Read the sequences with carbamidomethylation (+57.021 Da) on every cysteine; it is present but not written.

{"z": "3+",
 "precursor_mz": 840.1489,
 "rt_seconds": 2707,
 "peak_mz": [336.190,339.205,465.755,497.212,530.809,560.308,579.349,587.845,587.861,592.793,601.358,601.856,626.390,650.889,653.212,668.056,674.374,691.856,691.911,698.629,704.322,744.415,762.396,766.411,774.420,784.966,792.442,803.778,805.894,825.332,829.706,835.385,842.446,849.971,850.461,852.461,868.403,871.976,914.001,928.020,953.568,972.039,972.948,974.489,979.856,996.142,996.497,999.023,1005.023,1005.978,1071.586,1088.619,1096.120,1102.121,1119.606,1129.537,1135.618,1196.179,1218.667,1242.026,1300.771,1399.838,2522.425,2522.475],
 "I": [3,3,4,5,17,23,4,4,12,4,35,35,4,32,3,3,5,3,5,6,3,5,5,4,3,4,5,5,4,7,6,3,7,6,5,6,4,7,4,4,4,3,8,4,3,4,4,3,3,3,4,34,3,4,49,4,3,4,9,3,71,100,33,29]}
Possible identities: {"LKVERPDLHIVVPAAYTVAEAVK": "low"}
Marked peaks:
y11: 1119.606
y11²⁺: 560.308
y12: 1218.667
b5: 626.390
b9: 1088.619
b10²⁺: 601.358
b11: 1300.771
b11²⁺: 650.889
b12: 1399.838
b9-NH3: 1071.586
b12-NH3²⁺: 691.911
internal VPAA: 339.205
b10²⁺ iso1: 601.856

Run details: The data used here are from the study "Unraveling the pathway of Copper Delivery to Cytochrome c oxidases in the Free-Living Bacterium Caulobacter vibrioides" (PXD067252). Sample source (organism): Caulobacter vibrioides NA1000. Conditions of this sample: strain: NA1000; material: whole cells. enzyme=trypsin. The instrument in this experiment was timsTOF Pro.